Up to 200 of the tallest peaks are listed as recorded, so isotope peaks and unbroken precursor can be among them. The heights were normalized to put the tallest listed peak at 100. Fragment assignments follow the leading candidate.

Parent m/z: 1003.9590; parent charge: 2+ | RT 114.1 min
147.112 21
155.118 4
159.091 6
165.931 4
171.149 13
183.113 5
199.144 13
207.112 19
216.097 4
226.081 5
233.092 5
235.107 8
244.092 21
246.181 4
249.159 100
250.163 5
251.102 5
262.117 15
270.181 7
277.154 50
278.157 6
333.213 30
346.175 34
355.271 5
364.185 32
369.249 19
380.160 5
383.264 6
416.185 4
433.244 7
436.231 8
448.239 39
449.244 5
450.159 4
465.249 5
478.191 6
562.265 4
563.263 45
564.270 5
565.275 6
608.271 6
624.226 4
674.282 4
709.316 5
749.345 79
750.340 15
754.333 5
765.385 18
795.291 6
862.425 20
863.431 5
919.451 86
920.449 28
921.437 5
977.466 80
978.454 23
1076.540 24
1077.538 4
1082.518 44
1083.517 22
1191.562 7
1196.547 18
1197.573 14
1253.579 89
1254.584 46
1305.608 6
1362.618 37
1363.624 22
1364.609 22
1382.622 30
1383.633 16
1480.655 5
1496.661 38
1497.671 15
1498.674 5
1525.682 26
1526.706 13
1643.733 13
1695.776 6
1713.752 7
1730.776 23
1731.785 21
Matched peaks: 147.112 is y1 +K, 246.181 is y2 +V, 333.213 is y3 +S, 448.239 is y4 +D, 563.263 is y5 +D, 749.345 is y6 +W, 862.425 is y7 +L, 919.451 is y8 +G, 1082.518 is y9 +Y, 1196.547 is y10 +N, 1253.579 is y11 +G, 1382.622 is y12 +E, 1496.661 is y13 +N, 1643.733 is y14 +F, 1730.776 is y15 +S, 277.154 is b2 +IY, 364.185 is b3 +S, 754.333 is b6 +FNE, 1364.609 is y12-H2O, 1713.752 is y15-NH3, 346.175 is b3-H2O, 608.271 is b5-NH3, 249.159 is a2, 207.112 is int(SF-CO), 216.097 is int(NE-CO), 226.081 is int(NE-H2O), 233.092 is int(YS-H2O), 235.107 is int(SF), 244.092 is int(NE), 251.102 is int(YS), 262.117 is int(FN), 478.191 is int(SFNE), 159.091 is imm(W), 250.163 is a2 iso1, 278.157 is b2 iso1, 449.244 is y4 iso1, 564.270 is y5 iso1, 863.431 is y7 iso1, 920.449 is y8 iso1, 1083.517 is y9 iso1, 1254.584 is y11 iso1, 1383.633 is y12 iso1, 1497.671 is y13 iso1, 1498.674 is y13 iso2, 1731.785 is y15 iso1
Proposed sequence: IYSFNEGNYGLWDDSVK
Assignment confidence: 99%
Elemental formula: C92H127N21O30; Theoretical neutral mass: 2005.9058 Da; Precursor error: -1.2 ppm; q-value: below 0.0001; From protein: fructose-bisphosphatase (CHLRE_12g510650v5, A8IKQ0); Residues: 288-304; Precursor neutral mass: 2005.903 Da; Residues the ladder does not order: I1-Y2

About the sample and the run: The material is from Chlamydomonas reinhardtii. Recorded for this sample: material: soluble secretome of mating gametes; extract: SDS-PAGE gel slice, tryptic digest. Cleavage enzyme: trypsin. For these measurements the instrument was Orbitrap Fusion.